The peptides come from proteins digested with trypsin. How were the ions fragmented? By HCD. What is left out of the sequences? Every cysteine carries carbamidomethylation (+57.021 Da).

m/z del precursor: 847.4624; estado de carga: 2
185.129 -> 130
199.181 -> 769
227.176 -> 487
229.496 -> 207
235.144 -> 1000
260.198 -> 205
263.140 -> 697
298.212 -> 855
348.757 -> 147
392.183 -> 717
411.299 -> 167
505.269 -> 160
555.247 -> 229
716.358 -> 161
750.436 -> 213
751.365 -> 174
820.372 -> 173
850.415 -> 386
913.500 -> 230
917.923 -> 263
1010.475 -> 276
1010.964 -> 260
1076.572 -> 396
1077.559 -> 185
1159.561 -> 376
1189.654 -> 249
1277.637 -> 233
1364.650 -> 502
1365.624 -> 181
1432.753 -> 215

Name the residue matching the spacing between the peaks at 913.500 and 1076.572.
Spacing 163.072 -> tyrosine (Y), residue mass 163.063.

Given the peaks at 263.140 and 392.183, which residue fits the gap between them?
The separation is 129.043, consistent with glutamate (E) at residue mass 129.043.

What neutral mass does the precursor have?
1692.910 Da, found by subtracting 1.00728 from the m/z and multiplying the difference by 2.

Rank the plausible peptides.
  YVEILYYYIDVIK, confident

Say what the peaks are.
ion	m/z
a2	235.144
y2	260.198
b2	263.140
b3	392.183
b4	505.269
internal-YYID	555.247
y6	750.436
y7	913.500
y8	1076.572
y9	1189.654
Likely co-fragmented peptide: LIALLANGEFHSGEQLGETLGMSR/3 at m/z 848.44, with b2 227.176, b3 298.212, b4 411.299, y8 850.415, y13 1364.650